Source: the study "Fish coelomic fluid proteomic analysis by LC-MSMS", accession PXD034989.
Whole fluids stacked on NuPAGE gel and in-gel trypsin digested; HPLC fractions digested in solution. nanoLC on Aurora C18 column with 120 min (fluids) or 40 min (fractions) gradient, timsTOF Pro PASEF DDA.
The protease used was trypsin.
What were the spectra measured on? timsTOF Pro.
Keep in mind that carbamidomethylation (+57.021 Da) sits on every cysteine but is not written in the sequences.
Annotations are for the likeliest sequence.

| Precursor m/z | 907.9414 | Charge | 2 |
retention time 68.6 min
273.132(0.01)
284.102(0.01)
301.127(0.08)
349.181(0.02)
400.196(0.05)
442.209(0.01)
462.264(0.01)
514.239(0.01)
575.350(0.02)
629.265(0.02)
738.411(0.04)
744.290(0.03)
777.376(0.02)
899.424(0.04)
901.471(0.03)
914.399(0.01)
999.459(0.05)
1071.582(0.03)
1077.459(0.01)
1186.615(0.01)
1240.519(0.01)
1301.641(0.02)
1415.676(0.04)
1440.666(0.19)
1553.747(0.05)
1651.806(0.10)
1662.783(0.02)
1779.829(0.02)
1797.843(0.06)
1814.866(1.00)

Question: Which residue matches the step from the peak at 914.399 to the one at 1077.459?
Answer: The match is tyrosine (Y): gap 163.060, residue mass 163.063.

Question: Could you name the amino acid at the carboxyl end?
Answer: Arginine, symbol R.

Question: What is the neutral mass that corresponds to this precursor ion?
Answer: 1813.868 Da, where the mass equals 2 times (m/z − 1.00728).

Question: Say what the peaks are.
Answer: {"y3": 349.181, "y4": 462.264, "y5": 575.350, "y6": 738.411, "y7": 901.471, "y9": 1071.582, "y10": 1186.615, "y11": 1301.641, "y12": 1415.676, "y14": 1651.806, "b2": 301.127, "b3": 400.196, "b4": 514.239, "b5": 629.265, "b6": 744.290, "b8": 914.399, "b9": 1077.459, "b10": 1240.519, "b13^2+": 777.376, "a2": 273.132, "precursor-17^2+": 899.424, "precursor": 1814.866}

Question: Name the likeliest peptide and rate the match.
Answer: YHVNDDGLYYLISSR (99%)